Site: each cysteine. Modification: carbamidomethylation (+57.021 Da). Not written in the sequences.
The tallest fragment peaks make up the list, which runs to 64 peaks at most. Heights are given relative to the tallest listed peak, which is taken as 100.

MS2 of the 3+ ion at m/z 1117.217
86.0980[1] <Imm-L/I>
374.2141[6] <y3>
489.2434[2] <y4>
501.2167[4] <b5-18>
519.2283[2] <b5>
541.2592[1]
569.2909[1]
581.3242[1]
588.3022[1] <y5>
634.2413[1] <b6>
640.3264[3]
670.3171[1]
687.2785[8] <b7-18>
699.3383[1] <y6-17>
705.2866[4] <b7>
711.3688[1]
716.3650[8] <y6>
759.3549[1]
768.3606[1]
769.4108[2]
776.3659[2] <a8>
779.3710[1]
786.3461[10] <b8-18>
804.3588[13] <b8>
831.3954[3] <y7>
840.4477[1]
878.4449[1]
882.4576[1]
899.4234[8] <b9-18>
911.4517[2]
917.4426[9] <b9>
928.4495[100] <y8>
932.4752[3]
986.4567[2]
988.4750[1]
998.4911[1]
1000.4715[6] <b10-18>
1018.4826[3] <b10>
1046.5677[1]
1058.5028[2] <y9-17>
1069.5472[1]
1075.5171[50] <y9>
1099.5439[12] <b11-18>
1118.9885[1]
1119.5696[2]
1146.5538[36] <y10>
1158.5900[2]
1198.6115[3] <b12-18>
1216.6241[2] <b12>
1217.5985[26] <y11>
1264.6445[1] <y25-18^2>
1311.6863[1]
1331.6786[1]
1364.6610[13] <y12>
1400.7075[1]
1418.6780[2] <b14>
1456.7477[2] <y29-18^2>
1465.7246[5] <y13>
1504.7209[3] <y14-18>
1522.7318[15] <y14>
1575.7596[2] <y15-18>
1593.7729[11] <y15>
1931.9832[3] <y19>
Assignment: SACTVDAVITVVDSPAVAAGTFAAFPDQVDAQR (99%)
Modifications: only the fixed ones
Share of listed intensity explained: 91%
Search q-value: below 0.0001
Observed mass: 3348.629 Da

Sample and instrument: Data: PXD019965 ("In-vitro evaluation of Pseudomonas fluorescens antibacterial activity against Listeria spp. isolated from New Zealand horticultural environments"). Species of origin: Pseudomonas fluorescens. Sample details: material: cells; medium: BHI broth; time: 24 h growth; extract: whole-cell lysate, tryptic digest. Digestion was done with trypsin. The peptides were measured on TripleTOF 6600.